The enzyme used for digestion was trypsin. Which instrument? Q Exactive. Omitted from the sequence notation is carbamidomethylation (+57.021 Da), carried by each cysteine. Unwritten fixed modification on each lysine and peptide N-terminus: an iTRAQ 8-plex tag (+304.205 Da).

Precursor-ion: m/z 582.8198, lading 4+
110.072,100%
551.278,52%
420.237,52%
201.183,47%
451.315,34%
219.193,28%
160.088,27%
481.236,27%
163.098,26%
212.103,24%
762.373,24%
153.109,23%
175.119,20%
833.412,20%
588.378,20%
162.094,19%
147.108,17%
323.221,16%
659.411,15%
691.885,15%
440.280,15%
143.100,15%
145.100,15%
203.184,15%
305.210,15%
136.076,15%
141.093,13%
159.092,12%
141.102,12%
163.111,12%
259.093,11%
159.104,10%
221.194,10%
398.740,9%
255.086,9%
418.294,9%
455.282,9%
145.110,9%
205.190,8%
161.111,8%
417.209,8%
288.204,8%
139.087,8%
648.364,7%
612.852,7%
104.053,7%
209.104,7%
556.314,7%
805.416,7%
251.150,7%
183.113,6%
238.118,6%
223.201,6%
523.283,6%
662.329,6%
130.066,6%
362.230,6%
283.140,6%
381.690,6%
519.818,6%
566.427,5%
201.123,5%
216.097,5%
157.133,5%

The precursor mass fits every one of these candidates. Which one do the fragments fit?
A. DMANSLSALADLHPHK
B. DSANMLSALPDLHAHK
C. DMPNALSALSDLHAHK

Selected: C, DMPNALSALSDLHAHK.

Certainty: 99%
Identified fragments:
Imm-M 104.053
Imm-H 110.072
internal PNA 283.140
intact tag 305.210
y4(2+) 398.740
b1 420.237
y1 451.315
y5(2+) 455.282
a2 523.283
b2 551.278
y7(2+) 556.314
y2 588.378
y8(2+) 612.852
y9(2+) 648.364
y3 659.411
y10(2+) 691.885
b4 762.373
a5 805.416
b5 833.412